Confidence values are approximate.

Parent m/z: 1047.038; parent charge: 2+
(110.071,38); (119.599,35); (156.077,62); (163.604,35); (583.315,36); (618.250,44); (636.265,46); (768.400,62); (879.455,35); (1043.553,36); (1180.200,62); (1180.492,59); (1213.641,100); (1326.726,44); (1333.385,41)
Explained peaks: y1+ +H 156.077, y5+ 583.315, y7+ +GQ 768.400, y11+ 1213.641, y12+ +L 1326.726, b7-H2O+ 636.265, Imm-H 110.071
Best hit: EPAPDSGLLGLFQGQNSLLH
Match confidence: 90%
Modified residues: none
Calculated mass: 2092.0589 Da
Intensity explained: 53%
Bonds covered: 5 of 19
Species: Homo sapiens
Order not fixed by the main ion series: E1-L8, G10-Q13, G14-Q15, N16-L19

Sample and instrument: Sample origin: Homo sapiens. Sample conditions: material: skin. The protease here was trypsin. Instrument: Orbitrap Exploris 480; fragmentation: HCD.